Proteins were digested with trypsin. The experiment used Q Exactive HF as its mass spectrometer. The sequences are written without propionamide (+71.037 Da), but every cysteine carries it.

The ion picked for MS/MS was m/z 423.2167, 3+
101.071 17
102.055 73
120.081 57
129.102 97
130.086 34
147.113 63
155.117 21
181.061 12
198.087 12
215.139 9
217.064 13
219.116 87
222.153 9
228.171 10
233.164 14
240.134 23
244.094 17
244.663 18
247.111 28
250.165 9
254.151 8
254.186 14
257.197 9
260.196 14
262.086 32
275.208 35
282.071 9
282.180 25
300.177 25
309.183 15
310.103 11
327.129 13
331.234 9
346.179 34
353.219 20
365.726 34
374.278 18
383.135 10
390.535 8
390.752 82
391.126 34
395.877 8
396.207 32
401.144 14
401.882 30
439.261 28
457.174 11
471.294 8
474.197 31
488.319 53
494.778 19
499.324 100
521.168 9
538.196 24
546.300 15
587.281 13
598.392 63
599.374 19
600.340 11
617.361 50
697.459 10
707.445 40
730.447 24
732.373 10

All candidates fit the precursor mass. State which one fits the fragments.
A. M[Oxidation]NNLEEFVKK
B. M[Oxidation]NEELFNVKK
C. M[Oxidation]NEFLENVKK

M[Oxidation]NEFLENVKK, option C. Series b and y, matched ions: 4 for A, 8 for B and 13 for C.

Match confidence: confident
Fragment matches: immonium E at 102.055; immonium F at 120.081; y1-H2O at 129.102; y1-NH3 at 130.086; y1 at 147.113; b2-CH4SO at 198.087; y4++ at 244.663; y2-H2O at 257.197; b2 at 262.086; y2 at 275.208; y5-H2O++ at 300.177; y5++ at 309.183; b3-CH4SO at 327.129; y6++ at 365.726; y3 at 374.278; b3 at 391.126; prec-CH4SO+++ at 401.882; y7++ at 439.261; y4-NH3 at 471.294; b4-CH4SO at 474.197; y4 at 488.319; y8-H2O++ at 494.778; b4-NH3 at 521.168; b4 at 538.196; b5-CH4SO at 587.281; y5-NH3 at 600.340; y5 at 617.361; y6 at 730.447